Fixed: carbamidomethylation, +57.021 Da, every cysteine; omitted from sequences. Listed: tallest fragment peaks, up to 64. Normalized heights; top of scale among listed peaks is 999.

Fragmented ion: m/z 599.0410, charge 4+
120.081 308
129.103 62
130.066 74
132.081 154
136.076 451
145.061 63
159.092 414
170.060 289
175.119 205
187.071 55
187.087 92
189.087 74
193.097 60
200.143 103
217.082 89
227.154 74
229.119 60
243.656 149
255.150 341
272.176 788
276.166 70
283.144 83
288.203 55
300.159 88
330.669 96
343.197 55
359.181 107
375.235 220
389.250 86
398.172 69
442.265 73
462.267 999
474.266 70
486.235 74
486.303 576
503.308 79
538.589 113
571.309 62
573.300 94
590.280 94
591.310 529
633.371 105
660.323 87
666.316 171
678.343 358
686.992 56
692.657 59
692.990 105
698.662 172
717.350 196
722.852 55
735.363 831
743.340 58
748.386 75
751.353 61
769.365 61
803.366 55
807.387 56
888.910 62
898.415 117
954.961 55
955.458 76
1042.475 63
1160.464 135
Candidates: {"WIDAIEQHKTESGYGSESSLR": "very high, 99%"}
Modifications: none; Precursor error: +2.2 ppm; Share of listed intensity explained: 58%; Backbone bonds with an ion: 12 of 20; Species: Homo sapiens; Observed mass: 2392.135 Da; Order not fixed by the main ion series: W1-I2, I5-Q7, H8-E11, S12-Y14
Matched peaks:
120.081 308 ?
129.103 62 ?
130.066 74 ?
132.081 154 ?
136.076 451 immonium Y
145.061 63 internal SG
159.092 414 immonium W
170.060 289 ?
175.119 205 y_1
187.071 55 internal DA
187.087 92 ?
189.087 74 internal ES-CO
193.097 60 ?
200.143 103 ?
217.082 89 internal ES
227.154 74 ?
229.119 60 internal ID
243.656 149 ?
255.150 341 ?
272.176 788 a_2
276.166 70 ?
283.144 83 ?
288.203 55 y_2
300.159 88 ?
330.669 96 y_6-H2O++
343.197 55 ?
359.181 107 y_7-H2O++
375.235 220 y_3
389.250 86 ?
398.172 69 ?
442.265 73 ?
462.267 999 y_4
474.266 70 ?
486.235 74 b_4
486.303 576 ?
503.308 79 ?
538.589 113 ?
571.309 62 ?
573.300 94 y_5-H2O
590.280 94 ?
591.310 529 y_5
633.371 105 ?
660.323 87 y_18+++
666.316 171 ?
678.343 358 y_6
686.992 56 ?
692.657 59 ?
692.990 105 ?
698.662 172 y_19+++
717.350 196 y_7-H2O
722.852 55 ?
735.363 831 y_7
743.340 58 ?
748.386 75 ?
751.353 61 ?
769.365 61 y_14++
803.366 55 ?
807.387 56 ?
888.910 62 y_16-H2O++
898.415 117 ?
954.961 55 ?
955.458 76 ?
1042.475 63 y_10
1160.464 135 ?

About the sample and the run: Taxonomy: Homo sapiens. Dissociation method: HCD.